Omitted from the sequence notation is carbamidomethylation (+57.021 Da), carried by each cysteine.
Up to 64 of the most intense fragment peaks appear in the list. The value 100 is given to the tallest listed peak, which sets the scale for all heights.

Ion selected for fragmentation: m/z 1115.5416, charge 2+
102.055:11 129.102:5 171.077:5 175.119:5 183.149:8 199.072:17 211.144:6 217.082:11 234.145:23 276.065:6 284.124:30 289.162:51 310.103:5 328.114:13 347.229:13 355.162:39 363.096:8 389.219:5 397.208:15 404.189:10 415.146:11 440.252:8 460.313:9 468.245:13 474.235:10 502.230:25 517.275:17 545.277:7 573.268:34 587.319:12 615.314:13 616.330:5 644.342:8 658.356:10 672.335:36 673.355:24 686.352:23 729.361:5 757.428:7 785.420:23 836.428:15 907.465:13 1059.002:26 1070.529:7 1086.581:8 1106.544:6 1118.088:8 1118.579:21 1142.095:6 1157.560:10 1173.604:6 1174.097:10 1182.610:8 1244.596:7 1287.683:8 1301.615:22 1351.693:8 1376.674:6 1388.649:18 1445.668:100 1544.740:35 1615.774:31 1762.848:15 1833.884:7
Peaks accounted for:
m/z 175.119: y(1) +R
m/z 289.162: y(3) +GG
m/z 404.189: y(4) +D
m/z 517.275: y(5) +L
m/z 836.428: y(8) +YGV
m/z 907.465: y(9) +A
m/z 1070.529: y(10) +Y
m/z 1157.560: y(11) +S
m/z 1244.596: y(12) +S
m/z 1301.615: y(13) +G
m/z 1388.649: y(14) +S
m/z 1445.668: y(15) +G
m/z 1544.740: y(16) +V
m/z 1615.774: y(17) +A
m/z 1762.848: y(18) +F
m/z 1833.884: y(19) +A
m/z 1059.002: y(22)^2 +PGE
m/z 211.144: b(2) +IP
m/z 397.208: b(4) +GE
m/z 468.245: b(5) +A
m/z 615.314: b(6) +F
m/z 686.352: b(7) +A
m/z 785.420: b(8) +V
m/z 183.149: a(2)
m/z 440.252: a(5)
m/z 587.319: a(6)
m/z 658.356: a(7)
m/z 757.428: a(8)
m/z 1106.544: precursor-H2O^2
m/z 284.124: int PGE
m/z 355.162: int PGEA
m/z 389.219: int AFAV
m/z 502.230: int PGEAF
m/z 573.268: int PGEAFA
m/z 102.055: imm. E
Candidates, best first:
* IPGEAFAVGSGSSYAYGVLDGGR, firm, 99%
Monoisotopic mass: 2229.0702 Da
Mass error: -0.7 ppm
Explained intensity: 69%
Bonds covered: 18 of 22
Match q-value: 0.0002
Species: Gallus gallus
Measured neutral mass: 2229.069 Da
Order not shown by the fragments: G3-E4, Y16-V18

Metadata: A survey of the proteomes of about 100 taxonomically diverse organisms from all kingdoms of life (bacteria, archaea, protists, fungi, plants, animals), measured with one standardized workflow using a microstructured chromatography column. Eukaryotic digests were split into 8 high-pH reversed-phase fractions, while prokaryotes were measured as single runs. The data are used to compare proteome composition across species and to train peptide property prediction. The peptides come from proteins digested with trypsin. Instrument used: Q Exactive. Fragmentation used: HCD.